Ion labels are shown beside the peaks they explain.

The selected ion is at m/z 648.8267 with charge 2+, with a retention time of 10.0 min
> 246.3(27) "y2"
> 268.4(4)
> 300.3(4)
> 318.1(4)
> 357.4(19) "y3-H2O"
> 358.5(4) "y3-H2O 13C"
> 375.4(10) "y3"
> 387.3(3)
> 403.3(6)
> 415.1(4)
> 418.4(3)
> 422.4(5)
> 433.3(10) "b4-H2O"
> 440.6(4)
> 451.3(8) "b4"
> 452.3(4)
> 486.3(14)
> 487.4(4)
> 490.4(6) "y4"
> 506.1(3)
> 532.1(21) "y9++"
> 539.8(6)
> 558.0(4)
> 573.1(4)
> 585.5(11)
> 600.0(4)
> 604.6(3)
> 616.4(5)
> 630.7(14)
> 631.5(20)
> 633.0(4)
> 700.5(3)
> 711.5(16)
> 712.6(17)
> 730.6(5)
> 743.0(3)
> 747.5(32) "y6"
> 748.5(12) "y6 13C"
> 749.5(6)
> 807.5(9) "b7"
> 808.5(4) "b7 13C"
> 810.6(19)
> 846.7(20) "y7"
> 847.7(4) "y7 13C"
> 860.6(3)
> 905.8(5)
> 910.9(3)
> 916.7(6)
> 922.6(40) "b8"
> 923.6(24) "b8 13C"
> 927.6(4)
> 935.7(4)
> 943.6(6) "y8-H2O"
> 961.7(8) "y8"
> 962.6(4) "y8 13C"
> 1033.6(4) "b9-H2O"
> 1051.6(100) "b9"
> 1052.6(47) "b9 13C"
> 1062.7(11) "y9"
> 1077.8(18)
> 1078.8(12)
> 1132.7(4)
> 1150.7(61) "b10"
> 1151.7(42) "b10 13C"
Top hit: FSTDVTRDEVK
Probability: 0.99
Molecular formula: C55H89N15O21; Calculated mass: 1295.6357 Da; Error: +2.4 ppm; Matched intensity: 67%; Bonds covered: 8 of 10; Protein's organism: Bombyx mori; Precursor neutral mass: 1295.639 Da; Order not shown by the fragments: F1-S2, T6-R7

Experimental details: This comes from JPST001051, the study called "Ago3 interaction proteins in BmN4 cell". Origin (species): Bombyx mori. Sample details: strain: BmN4; material: cell lysate; extract: anti-Ago3 immunoprecipitate. Proteolytic enzyme: trypsin. These are CID spectra acquired on LTQ Orbitrap Velos. Fragment masses are of low resolution, good to about 0.5 m/z.